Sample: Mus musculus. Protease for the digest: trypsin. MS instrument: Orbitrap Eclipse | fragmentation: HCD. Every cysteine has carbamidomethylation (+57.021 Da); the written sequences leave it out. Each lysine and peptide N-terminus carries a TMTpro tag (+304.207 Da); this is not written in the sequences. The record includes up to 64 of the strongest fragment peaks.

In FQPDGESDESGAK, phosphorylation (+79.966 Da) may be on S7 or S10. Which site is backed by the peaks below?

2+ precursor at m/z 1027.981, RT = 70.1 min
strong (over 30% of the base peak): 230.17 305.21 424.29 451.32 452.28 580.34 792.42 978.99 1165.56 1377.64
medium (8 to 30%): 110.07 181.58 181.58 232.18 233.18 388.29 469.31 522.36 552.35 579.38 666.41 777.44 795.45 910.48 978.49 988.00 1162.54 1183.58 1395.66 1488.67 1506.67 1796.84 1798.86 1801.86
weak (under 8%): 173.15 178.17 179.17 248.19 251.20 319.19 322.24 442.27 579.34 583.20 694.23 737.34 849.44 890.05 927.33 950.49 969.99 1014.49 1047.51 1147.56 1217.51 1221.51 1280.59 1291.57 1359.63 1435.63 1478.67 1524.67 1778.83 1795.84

Answer: S7 (FQPDGES[+79.9663]DESGAK). It is S7, and not S10, that fits y4 at 666.41, y5 at 795.45 and y6 at 910.48.

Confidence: firm
Peak assignments: 451.32: y1, 522.36: y2, 579.38: y3, 666.41: y4, 795.45: y5, 910.48: y6, 452.28: b1, 580.34: b2, 792.42: b4, 849.44: b5, 978.49: b6, 777.44: y5-H2O, 1165.56: y9-H3PO4, 1280.59: y10-H3PO4, 1377.64: y11-H3PO4, 1047.51: b7-H3PO4, 1162.54: b8-H3PO4, 1291.57: b9-H3PO4, 1435.63: b11-H3PO4, 1506.67: b12-H3PO4, 424.29: a1, 552.35: a2, 950.49: a6, 978.99: precursor-H3PO4++, 305.21: whole tag